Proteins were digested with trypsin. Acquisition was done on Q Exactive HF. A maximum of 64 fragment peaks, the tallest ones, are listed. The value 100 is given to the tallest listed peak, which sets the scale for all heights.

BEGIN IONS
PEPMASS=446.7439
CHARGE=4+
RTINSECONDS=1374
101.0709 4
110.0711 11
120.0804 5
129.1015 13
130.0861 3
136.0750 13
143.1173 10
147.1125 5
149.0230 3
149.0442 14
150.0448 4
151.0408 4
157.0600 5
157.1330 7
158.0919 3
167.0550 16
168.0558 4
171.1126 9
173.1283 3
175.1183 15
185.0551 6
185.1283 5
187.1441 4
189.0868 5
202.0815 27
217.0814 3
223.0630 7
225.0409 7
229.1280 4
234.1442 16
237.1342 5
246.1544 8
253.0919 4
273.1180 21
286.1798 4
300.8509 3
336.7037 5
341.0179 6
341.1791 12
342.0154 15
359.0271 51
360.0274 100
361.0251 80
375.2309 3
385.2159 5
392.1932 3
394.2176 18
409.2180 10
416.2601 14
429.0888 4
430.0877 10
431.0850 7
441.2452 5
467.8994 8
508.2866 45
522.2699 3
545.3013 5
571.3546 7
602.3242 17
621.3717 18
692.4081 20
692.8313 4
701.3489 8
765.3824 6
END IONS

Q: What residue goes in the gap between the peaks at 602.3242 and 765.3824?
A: Difference 163.0582, in line with tyrosine (Y) (residue mass 163.0633).

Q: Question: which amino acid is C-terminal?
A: R (arginine).

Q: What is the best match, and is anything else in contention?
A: IAVVHDKQQYGEGLAR
Estimated confidence: 99%

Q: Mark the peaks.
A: 101.0709 [immonium Q]; 110.0711 [immonium H]; 136.0750 [immonium Y]; 157.1330 [a2+]; 158.0919 [y1-NH3+]; 175.1183 [y1+]; 185.1283 [b2+]; 229.1280 [y2-NH3+]; 246.1544 [y2+]; 416.2601 [y4+]; 467.8994 [y12+++]; 545.3013 [y5+]; 602.3242 [y6+]; 692.8313 [y12-NH3++]; 701.3489 [y12++]; 765.3824 [y7+]

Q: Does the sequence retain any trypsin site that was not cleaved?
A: Total missed: 1 (after K7).

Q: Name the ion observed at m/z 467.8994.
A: That peak, m/z 467.8994, is y12+++: the last 12 residues (HDKQQYGEGLAR), charge 3+.